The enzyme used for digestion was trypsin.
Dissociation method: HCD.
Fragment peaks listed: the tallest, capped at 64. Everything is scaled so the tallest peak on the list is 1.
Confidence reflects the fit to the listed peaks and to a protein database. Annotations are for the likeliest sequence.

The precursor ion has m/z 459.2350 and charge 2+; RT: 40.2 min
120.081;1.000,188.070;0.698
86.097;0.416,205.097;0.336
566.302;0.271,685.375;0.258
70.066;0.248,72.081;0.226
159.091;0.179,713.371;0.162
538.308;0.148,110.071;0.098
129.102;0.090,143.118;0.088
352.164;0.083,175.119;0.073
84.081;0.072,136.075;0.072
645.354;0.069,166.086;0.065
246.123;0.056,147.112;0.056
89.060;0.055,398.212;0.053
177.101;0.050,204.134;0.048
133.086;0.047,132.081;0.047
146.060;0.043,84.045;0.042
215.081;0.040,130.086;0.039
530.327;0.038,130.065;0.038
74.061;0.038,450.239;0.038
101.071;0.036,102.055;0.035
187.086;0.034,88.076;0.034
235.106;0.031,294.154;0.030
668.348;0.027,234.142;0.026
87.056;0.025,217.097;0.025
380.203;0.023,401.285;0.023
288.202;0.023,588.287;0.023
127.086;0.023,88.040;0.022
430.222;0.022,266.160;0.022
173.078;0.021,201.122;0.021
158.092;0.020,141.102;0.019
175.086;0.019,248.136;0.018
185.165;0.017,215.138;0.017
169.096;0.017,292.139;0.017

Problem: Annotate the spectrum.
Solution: 70.07 P immonium | 120.08 F immonium | 159.09 W immonium | 187.09 y1-H2O | 205.10 y1 | 248.14 b5++ | 294.15 b3-NH3 | 352.16 y2 | 380.20 b4-H2O | 398.21 b4 | 538.31 a6 | 566.30 b6 | 685.38 a7 | 713.37 b7

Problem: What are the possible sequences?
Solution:
1) RGPSPAFW 95%